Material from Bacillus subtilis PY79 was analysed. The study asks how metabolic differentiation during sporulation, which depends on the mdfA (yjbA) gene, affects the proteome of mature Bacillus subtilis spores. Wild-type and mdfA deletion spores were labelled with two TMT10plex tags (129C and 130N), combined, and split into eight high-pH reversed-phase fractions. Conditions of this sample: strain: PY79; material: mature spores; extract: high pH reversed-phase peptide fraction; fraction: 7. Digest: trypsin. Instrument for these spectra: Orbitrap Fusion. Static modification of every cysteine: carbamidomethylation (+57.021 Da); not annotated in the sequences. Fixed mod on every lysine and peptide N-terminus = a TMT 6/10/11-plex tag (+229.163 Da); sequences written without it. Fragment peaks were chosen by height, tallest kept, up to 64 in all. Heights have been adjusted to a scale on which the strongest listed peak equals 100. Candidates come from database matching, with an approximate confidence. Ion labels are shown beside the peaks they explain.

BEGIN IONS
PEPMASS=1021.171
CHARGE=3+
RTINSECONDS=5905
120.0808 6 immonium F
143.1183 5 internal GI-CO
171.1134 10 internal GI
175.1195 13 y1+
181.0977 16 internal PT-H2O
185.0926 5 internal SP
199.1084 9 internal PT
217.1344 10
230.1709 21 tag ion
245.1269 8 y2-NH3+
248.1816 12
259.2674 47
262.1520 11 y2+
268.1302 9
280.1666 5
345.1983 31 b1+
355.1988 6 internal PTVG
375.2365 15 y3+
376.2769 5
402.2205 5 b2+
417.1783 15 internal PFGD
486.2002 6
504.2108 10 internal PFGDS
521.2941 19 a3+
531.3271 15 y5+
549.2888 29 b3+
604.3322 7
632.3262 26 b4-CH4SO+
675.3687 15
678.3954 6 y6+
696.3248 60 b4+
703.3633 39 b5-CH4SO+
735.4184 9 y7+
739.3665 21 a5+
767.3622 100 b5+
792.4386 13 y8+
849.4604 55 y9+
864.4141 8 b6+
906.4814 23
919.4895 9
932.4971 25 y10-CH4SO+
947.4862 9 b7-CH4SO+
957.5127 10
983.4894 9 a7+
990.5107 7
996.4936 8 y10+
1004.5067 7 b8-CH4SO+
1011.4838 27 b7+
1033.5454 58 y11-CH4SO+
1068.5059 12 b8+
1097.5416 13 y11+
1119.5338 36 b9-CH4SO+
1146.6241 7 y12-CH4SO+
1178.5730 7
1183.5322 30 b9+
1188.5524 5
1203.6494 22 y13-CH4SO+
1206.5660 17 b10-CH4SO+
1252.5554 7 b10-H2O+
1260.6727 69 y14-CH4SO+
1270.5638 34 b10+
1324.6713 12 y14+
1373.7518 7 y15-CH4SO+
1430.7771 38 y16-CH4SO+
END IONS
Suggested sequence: DGFM(ox)APFGDSPTVGIGGITM(ox)GGGFGVLSR (high)
Elemental formula: C132[13C]4H210N33[15N]O42S2 | Bonds covered: 21 of 28 | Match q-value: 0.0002 | From protein: Uncharacterized FAD-linked oxidoreductase YvdP (yvdP, O06997) | Location: 116-144